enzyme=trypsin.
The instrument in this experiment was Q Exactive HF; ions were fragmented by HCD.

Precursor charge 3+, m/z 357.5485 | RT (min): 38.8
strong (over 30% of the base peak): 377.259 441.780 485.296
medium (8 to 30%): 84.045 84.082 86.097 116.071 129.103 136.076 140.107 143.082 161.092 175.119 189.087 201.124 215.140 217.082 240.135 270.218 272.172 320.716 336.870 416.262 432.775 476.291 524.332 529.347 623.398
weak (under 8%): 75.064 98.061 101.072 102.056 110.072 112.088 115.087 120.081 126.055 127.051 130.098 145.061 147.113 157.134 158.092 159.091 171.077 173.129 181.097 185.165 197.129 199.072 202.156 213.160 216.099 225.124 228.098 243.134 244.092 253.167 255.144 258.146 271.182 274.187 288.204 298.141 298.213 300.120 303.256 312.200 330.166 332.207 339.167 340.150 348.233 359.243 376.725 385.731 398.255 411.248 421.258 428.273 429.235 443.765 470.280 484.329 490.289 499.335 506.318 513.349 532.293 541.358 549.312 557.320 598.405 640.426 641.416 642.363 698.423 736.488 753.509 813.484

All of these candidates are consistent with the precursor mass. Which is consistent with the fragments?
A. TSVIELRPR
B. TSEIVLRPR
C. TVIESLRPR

Best fit: B
b and y ions matched in the spectrum: 8 for A, 12 for B and 7 for C.

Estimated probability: 0.99
Interpreted peaks:
84.045  immonium E-18
86.097  immonium L/I
102.056  immonium E
112.088  immonium R-17
158.092  y1-17
161.092  a2
171.077  b2-18
175.119  y1
185.165  int(IV-28)
189.087  b2
199.072  int(SE-18)
213.160  int(IV)
215.140  int(EI-28)
217.082  int(SE)
225.124  int(EI-18)
243.134  int(EI)
255.144  y2-17
271.182  y4^2
272.172  y2
300.120  b3-18
312.200  y5-17^2
320.716  y5^2
330.166  int(SEI)
377.259  y6^2
411.248  y3-17
428.273  y3
429.235  int(SEIV)
432.775  y7-18^2
441.780  y7^2
476.291  y8-18^2
485.296  y8^2
524.332  y4-17
541.358  y4
623.398  y5-17
640.426  y5
736.488  y6-17
753.509  y6